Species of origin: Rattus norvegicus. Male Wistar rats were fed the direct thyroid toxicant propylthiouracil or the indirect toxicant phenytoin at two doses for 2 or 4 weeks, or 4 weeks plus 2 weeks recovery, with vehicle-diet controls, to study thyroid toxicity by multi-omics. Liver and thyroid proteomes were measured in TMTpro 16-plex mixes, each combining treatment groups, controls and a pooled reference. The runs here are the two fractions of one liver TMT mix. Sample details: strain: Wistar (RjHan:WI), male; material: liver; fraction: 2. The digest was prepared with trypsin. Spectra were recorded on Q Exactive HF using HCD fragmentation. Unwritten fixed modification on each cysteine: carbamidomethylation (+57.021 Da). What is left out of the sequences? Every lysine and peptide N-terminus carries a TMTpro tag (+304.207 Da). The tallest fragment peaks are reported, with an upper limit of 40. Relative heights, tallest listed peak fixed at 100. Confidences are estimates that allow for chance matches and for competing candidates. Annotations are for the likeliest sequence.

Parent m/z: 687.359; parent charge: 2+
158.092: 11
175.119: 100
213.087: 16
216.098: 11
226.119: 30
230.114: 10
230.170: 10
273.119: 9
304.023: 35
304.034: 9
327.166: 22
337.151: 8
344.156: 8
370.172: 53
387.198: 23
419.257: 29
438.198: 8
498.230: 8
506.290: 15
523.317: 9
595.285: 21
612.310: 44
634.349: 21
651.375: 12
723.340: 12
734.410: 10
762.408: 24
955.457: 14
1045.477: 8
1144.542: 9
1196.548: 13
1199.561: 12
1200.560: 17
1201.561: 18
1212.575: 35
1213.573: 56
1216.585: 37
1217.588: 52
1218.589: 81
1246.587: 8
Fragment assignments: [(175.12, "y(1)"), (370.17, "y(3)-NH3"), (612.31, "y(5)"), (226.12, "internal QP"), (419.26, "b(1)"), (762.41, "b(4)"), (387.20, "y(3)"), (634.35, "b(3)"), (595.29, "y(5)-NH3"), (213.09, "internal PD"), (506.29, "b(2)"), (955.46, "y(8)"), (723.34, "y(6)-NH3"), (216.10, "internal SQ"), (158.09, "y(1)-NH3"), (734.41, "a(4)"), (273.12, "y(2)-NH3"), (438.20, "internal PQPD"), (498.23, "y(4)-NH3"), (344.16, "internal SQQ")]
Candidate sequences:
1. NSQQPQPDR (99%)
Theoretical neutral mass: 1372.7020 Da
Bonds covered: 6 of 8
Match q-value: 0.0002
Protein match: Cordon-bleu WH2 repeat protein-like 1 (Cobll1, A0ABK0LX00)
Location: 859-867
Protein's organism: Rattus norvegicus
Order not shown by the fragments: P5-Q6, P7-D8